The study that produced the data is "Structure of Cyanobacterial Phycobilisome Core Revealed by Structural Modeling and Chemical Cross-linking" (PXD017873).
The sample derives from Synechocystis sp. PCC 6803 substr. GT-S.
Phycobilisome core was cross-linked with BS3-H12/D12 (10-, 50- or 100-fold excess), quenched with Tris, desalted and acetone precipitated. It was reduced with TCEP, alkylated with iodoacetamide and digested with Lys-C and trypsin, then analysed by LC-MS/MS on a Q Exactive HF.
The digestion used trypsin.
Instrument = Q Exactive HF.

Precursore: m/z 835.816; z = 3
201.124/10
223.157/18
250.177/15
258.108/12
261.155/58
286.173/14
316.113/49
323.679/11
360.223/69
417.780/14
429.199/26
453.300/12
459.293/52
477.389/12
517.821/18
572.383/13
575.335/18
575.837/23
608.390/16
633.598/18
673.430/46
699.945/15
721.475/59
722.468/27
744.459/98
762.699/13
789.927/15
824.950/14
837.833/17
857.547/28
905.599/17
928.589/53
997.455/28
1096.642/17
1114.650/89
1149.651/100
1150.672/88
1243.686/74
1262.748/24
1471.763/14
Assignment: AGRPLLIIAEDIEGEALATLVVNK (0.99)
PTMs: none
Theoretical neutral mass: 2504.4214 Da
Share of listed intensity explained: 76%
Bond coverage: 16 of 23
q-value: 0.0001
Protein match: Chaperonin GroEL 2 (groEL2, P22034)
Residues: 241-264
Precursor neutral mass: 2504.426 Da
Peak identities:
201.124/10 none
223.157/18 none
250.177/15 none
258.108/12 internal-GEA
261.155/58 y2
286.173/14 none
316.113/49 internal-AED
323.679/11 none
360.223/69 y3
417.780/14 b8^2+
429.199/26 internal-IAED
453.300/12 b9^2+
459.293/52 y4
477.389/12 none
517.821/18 b10^2+
572.383/13 y5
575.335/18 b11^2+
575.837/23 b11^2+ iso1
608.390/16 b6
633.598/18 none
673.430/46 y6
699.945/15 none
721.475/59 b7
722.468/27 none
744.459/98 y7
762.699/13 none
789.927/15 none
824.950/14 b16^2+
837.833/17 none
857.547/28 y8
905.599/17 b9
928.589/53 y9
997.455/28 none
1096.642/17 y11-H2O
1114.650/89 y11
1149.651/100 b11
1150.672/88 none
1243.686/74 y12
1262.748/24 b12
1471.763/14 none